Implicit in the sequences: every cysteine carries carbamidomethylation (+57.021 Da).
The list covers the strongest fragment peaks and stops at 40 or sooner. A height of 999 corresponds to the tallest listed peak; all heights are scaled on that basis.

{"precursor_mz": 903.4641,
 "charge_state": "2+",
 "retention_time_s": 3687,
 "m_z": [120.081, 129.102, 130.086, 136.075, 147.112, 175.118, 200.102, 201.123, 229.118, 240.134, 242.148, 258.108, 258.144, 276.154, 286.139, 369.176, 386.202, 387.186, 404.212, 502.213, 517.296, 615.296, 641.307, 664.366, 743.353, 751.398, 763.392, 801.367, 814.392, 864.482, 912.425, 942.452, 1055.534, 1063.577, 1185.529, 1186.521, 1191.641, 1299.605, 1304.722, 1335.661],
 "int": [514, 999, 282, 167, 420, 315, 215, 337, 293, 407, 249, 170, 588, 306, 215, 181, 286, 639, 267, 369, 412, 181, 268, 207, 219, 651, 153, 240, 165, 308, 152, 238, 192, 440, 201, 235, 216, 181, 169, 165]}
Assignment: KEEDLQAQISFLQEK
Est. probability: 0.99
PTMs: none; Formula: C79H128N20O28; Calculated monoisotopic mass: 1804.9207 Da; Precursor mass error: -3.9 ppm; Backbone bonds with an ion: 13 of 14; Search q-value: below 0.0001; Source protein: A-kinase anchor protein 9 (Akap9, Q70FJ1); Observed mass: 1804.914 Da; Order not shown by the fragments: K1-E2
Labelled peaks:
m/z 120.081: imm F
m/z 129.102: y1-H2O
m/z 130.086: y1-NH3
m/z 147.112: y1
m/z 200.102: QA internal
m/z 201.123: IS internal
m/z 229.118: DL internal
m/z 240.134: b2-H2O
m/z 242.148: LQ internal
m/z 258.108: QE internal
m/z 258.144: b2
m/z 276.154: y2
m/z 369.176: b3-H2O
m/z 386.202: y3-H2O
m/z 387.186: b3
m/z 404.212: y3
m/z 502.213: b4
m/z 517.296: y4
m/z 615.296: b5
m/z 664.366: y5
m/z 743.353: b6
m/z 751.398: y6
m/z 814.392: b7
m/z 864.482: y7
m/z 942.452: b8
m/z 1055.534: b9
m/z 1063.577: y9
m/z 1191.641: y10
m/z 1304.722: y11

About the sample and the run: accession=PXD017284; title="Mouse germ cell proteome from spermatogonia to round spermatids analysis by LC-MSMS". The sample comes from Mus musculus. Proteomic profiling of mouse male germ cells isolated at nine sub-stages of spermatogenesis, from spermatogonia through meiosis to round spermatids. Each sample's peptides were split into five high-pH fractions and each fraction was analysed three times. Recorded for this sample: material: male germ cells; fraction: fraction 1. Protein digestion was performed with trypsin. Instrument = Q Exactive HF; fragmentation = HCD.